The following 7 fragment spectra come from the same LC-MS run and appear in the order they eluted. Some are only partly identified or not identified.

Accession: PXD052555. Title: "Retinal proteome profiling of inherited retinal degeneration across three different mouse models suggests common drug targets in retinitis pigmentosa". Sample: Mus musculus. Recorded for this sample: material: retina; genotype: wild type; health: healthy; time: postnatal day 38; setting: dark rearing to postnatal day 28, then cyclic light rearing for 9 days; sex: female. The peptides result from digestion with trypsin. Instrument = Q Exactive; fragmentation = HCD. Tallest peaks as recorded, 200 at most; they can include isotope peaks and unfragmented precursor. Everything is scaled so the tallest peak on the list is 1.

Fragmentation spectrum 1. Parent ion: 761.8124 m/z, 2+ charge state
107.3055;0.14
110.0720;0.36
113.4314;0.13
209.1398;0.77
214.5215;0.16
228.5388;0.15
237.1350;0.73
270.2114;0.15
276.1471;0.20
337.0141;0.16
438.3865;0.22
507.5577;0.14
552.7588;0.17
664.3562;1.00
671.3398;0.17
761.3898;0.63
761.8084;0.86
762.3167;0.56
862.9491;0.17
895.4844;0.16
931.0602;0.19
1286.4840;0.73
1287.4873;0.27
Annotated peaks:
1286.4840: y12
237.1350: b2
209.1398: a2
761.8084: prec 2+
110.0720: Imm-H
762.3167: prec 2+ 13C
1287.4873: y12 13C
First choice: HVSSNASDSESSC(+57.02)R
Confidence in the match: 60%
Alternatives: none close

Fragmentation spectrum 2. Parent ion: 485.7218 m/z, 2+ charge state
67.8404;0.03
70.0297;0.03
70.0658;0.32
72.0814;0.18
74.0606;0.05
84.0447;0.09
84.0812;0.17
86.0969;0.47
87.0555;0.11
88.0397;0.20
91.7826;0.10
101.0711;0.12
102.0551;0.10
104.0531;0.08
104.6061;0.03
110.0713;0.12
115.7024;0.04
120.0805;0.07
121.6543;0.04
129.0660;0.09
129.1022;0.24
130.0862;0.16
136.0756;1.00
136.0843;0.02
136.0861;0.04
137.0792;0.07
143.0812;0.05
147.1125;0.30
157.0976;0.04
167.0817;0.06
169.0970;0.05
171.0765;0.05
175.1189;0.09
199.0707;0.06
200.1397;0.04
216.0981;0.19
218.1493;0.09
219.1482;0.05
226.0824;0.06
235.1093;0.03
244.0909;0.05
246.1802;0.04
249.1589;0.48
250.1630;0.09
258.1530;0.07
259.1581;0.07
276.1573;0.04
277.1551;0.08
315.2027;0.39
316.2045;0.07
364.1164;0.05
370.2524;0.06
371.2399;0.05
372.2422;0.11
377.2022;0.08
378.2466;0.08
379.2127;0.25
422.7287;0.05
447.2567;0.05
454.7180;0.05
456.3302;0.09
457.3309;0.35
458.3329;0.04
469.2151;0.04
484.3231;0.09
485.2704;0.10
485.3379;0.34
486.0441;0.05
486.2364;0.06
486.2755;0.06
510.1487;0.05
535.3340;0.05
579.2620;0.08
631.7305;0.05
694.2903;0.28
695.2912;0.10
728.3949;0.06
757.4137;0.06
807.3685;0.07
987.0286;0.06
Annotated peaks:
147.1125: y1
276.1573: y2
377.2022: y3
579.2620: y5
694.2903: y6
807.3685: y7
277.1551: b2
129.1022: y1-H2O
130.0862: y1-NH3
249.1589: a2
74.0606: Imm-T
84.0447: Imm-E-H2O
84.0812: Imm-K-NH3
86.0969: Imm-L/I
88.0397: Imm-D
102.0551: Imm-E
136.0756: Imm-Y
137.0792: Imm-Y 13C
250.1630: a2 13C
695.2912: y6 13C
First choice: YLDSDTEK
Confidence in the match: 99%
Alternatives: none close
Theoretical neutral mass: 969.4291 Da
Taxon: Mus musculus

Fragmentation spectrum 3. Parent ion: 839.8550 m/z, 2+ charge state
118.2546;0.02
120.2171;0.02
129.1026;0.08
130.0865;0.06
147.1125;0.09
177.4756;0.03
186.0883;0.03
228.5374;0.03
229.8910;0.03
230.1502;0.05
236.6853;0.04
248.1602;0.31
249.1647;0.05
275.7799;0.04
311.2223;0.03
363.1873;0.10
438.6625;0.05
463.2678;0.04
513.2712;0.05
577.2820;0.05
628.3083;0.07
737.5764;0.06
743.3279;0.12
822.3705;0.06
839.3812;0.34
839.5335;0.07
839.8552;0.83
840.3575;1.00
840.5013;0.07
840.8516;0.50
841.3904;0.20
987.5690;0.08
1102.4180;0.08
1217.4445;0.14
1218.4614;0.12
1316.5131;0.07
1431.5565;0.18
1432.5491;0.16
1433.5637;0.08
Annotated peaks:
147.1125: y1
248.1602: y2
1431.5565: b12
129.1026: y1-H2O
130.0865: y1-NH3
230.1502: y2-H2O
839.8552: prec 2+
249.1647: y2 13C
840.3575: prec 2+ 13C
840.8516: prec 2+ 13C2
1432.5491: b12 13C
1433.5637: b12 13C2
First choice: C(+57.02)C(+57.02)KESTSSESFQTK
Confidence in the match: 60%
Alternatives: none close

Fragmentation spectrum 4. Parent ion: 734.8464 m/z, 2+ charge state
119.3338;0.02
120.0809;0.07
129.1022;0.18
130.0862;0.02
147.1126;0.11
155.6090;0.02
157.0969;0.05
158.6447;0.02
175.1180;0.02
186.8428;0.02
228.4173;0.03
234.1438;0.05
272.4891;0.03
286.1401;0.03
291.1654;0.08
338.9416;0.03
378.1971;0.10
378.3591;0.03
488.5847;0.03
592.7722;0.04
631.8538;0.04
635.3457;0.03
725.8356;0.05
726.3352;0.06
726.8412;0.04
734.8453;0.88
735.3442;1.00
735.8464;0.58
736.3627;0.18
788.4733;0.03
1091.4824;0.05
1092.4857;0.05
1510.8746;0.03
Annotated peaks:
147.1126: y1
234.1438: y2
291.1654: y3
378.1971: y4
157.0969: b2
286.1401: b3
1091.4824: b10
130.0862: y1-NH3
129.1022: a2
725.8356: prec-H2O 2+
726.3352: prec-NH3 2+
734.8453: prec 2+
120.0809: Imm-F
726.8412: prec-NH3 2+ 13C
735.3442: prec 2+ 13C
735.8464: prec 2+ 13C2
1092.4857: b10 13C
First choice: GVEAARDNMFSGSK
Confidence in the match: 90%
Alternatives: none close
Theoretical neutral mass: 1467.6776 Da

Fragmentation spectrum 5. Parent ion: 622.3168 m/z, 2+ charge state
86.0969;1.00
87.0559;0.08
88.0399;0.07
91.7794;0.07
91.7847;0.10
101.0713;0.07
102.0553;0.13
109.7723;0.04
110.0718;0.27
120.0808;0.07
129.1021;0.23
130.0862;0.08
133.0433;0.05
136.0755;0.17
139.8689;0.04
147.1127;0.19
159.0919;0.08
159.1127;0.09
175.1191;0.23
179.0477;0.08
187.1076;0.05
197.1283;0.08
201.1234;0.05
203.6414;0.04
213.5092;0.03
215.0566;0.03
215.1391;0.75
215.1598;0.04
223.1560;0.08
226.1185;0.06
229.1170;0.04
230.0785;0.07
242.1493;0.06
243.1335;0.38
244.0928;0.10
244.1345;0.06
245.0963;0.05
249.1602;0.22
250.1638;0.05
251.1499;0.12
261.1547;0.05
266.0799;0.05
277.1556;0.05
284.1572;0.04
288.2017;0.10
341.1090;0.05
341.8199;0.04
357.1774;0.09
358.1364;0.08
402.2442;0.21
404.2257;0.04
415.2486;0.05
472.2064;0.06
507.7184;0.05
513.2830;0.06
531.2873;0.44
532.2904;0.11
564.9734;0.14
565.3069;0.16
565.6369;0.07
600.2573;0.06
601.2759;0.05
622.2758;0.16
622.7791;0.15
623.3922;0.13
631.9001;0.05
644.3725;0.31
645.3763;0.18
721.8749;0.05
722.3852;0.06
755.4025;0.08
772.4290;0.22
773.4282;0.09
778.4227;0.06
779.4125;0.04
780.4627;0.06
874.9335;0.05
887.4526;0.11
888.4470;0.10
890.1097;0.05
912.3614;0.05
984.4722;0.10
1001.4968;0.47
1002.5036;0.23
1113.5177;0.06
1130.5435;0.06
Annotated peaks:
175.1191: y1
288.2017: y2
402.2442: y3
531.2873: y4
644.3725: y5
772.4290: y6
887.4526: y7
1001.4968: y8
1130.5435: y9
243.1335: b2
357.1774: b3
472.2064: b4
600.2573: b5
513.2830: y4-H2O
755.4025: y6-NH3
984.4722: y8-NH3
1113.5177: y9-NH3
215.1391: a2
230.0785: internal ND
242.1493: internal QI
244.0928: internal EN
358.1364: internal NDQ
86.0969: Imm-L/I
87.0559: Imm-N
88.0399: Imm-D
101.0713: Imm-Q
102.0553: Imm-E
244.1345: b2 13C
532.2904: y4 13C
645.3763: y5 13C
773.4282: y6 13C
1002.5036: y8 13C
First choice: LENDQIENLR
Confidence in the match: 99%
Alternatives: none close
Theoretical neutral mass: 1242.6204 Da
Taxon: Mus musculus

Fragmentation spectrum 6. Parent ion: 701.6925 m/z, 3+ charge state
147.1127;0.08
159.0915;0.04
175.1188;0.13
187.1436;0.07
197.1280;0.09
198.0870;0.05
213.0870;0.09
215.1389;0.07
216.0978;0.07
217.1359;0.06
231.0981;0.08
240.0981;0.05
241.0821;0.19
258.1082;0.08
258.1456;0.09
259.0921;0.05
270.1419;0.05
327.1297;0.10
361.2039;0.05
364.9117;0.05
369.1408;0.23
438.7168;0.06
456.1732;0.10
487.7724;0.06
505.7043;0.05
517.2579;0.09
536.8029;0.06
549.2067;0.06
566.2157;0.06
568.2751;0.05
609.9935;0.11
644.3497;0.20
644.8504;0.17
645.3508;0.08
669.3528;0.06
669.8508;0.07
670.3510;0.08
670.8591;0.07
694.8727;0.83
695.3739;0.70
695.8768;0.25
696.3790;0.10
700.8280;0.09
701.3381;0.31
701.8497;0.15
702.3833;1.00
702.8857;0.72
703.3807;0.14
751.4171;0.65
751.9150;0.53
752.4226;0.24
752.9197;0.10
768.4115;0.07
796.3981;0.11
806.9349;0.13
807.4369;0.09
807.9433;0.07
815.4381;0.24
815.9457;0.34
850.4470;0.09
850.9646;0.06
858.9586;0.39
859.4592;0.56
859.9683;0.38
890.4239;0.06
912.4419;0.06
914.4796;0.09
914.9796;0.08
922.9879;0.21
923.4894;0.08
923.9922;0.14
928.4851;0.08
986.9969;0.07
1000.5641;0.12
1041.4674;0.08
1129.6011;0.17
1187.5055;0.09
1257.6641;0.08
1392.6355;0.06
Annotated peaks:
175.1188: y1
536.8029: y9 2+
644.3497: y11 2+
694.8727: y12 2+
751.4171: y13 2+
815.4381: y14 2+
858.9586: y15 2+
922.9879: y16 2+
259.0921: b2
806.9349: y14-NH3 2+
850.4470: y15-NH3 2+
914.4796: y16-NH3 2+
241.0821: b2-H2O
369.1408: b3-H2O
456.1732: b4-H2O
231.0981: a2
187.1436: internal IT-CO
197.1280: internal IT-H2O
198.0870: internal QS-H2O
215.1389: internal IT
216.0978: internal QS
240.0981: internal EQ-H2O
258.1082: internal EQ
258.1456: internal VTG
159.0915: Imm-W
644.8504: y11 2+ 13C
645.3508: y11 2+ 13C2
695.3739: y12 2+ 13C
695.8768: y12 2+ 13C2
696.3790: y12 2+ 13C3
751.9150: y13 2+ 13C
752.4226: y13 2+ 13C2
752.9197: y13 2+ 13C3
807.4369: y14-NH3 2+ 13C
807.9433: y14-NH3 2+ 13C2
815.9457: y14 2+ 13C
859.4592: y15 2+ 13C
859.9683: y15 2+ 13C2
914.9796: y16-NH3 2+ 13C
923.4894: y16 2+ 13C
923.9922: y16 2+ 13C2
First choice: EEQSQITSQVTGQIGWRR
Confidence in the match: 90%
Alternatives: none close
Theoretical neutral mass: 2102.0505 Da
Taxon: Mus musculus

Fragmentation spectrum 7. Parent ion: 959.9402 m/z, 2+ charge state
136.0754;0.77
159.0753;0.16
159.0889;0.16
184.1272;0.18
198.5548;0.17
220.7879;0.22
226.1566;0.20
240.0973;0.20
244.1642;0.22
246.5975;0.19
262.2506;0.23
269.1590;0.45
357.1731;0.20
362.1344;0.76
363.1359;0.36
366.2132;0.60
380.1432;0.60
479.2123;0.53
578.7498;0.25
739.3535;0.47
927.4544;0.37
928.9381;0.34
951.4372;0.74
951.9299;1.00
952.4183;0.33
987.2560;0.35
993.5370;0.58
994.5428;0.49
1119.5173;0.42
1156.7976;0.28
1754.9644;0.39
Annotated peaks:
269.1590: y2
366.2132: y3
739.3535: y7
380.1432: b3
479.2123: b4
362.1344: b3-H2O
357.1731: internal EGIG
136.0754: Imm-Y
363.1359: b3-H2O 13C
First choice: DTYVIEC(+57.02)EGIGMANPHL
Confidence in the match: 90%
Alternatives: none close
Theoretical neutral mass: 1917.8601 Da
Taxon: Mus musculus